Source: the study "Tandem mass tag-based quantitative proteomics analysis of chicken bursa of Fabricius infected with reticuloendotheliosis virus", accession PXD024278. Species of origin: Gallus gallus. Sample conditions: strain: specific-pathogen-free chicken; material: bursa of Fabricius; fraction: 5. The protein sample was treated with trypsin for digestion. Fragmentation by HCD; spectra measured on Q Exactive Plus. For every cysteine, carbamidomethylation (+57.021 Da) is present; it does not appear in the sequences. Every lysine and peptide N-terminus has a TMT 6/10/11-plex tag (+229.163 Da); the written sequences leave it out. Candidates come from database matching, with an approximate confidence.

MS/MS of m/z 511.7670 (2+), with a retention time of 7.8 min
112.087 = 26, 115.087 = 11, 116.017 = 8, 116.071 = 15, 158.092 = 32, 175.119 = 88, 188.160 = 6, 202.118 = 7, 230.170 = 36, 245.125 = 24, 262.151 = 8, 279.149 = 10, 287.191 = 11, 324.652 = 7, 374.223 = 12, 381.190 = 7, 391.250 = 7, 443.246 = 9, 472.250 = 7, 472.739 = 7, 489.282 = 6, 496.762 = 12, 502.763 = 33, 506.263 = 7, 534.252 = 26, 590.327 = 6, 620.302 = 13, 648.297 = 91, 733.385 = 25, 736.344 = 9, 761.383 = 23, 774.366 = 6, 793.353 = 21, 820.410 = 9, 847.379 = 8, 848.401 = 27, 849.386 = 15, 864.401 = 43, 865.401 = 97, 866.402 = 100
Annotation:
* 175.119 = y1 +R
* 262.151 = y2 +S
* 489.282 = y4 +NL
* 736.344 = y6 +SC
* 287.191 = b1 +G
* 374.223 = b2 +S
* 534.252 = b3 +C
* 648.297 = b4 +N
* 761.383 = b5 +L
* 848.401 = b6 +S
* 158.092 = y1-NH3
* 245.125 = y2-NH3
* 472.250 = y4-NH3
* 506.263 = a3
* 620.302 = a4
* 733.385 = a5
* 502.763 = precursor-H2O++
* 112.087 = Imm-R-NH3
* 230.170 = intact tag
Plausible peptides:
* GSCNLSR (confident, 99%)
Modified residues: only the fixed ones; Chemical formula: C37[13C]4H72N13[15N]O14S; Bonds covered: 6 of 6; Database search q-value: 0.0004; Observed mass: 1021.519 Da